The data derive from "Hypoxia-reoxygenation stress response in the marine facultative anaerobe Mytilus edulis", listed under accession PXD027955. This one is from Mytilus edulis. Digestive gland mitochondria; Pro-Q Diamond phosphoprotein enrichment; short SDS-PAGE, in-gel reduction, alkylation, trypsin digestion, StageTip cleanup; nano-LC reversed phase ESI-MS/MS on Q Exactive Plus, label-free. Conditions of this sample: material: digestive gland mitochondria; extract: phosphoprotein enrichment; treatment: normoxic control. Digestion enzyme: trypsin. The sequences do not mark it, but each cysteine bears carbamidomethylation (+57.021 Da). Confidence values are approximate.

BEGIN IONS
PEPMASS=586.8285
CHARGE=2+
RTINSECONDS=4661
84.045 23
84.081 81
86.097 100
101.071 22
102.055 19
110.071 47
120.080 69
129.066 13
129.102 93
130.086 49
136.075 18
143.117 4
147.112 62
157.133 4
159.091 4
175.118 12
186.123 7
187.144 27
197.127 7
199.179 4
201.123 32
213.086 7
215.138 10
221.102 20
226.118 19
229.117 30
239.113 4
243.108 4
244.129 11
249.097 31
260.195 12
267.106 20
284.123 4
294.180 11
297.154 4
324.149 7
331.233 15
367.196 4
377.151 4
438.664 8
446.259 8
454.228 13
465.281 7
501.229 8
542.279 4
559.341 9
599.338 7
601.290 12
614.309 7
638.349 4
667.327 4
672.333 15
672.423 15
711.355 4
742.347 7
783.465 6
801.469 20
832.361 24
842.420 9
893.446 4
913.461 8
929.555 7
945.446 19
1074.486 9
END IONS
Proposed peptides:
  GADKELLDALK (confidence 99%)
Modifications: none; Calculated monoisotopic mass: 1171.6449 Da; Error: -2.1 ppm; Cleavages seen: 9 of 10; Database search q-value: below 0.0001; Stretches of unproven order: G1-A2
Fragment assignments:
mz,ion
84.045,imm. E-18
84.081,imm. K-17
86.097,imm. L/I
101.071,a2
102.055,imm. E
129.066,b2
129.102,y1-18
130.086,y1-17
147.112,y1
260.195,y2
331.233,y3
446.259,y4
465.281,y8^2
501.229,b5
559.341,y5
614.309,b6
672.423,y6
783.465,y7-18
801.469,y7
842.420,b8
913.461,b9
929.555,y8
Probably co-isolated: VELCAFSGYK, charge 2, m/z 587.28; its peaks: b2 229.117, y3 367.196, y4 454.228, y6 672.333, y7 832.361, y8 945.446, y9 1074.486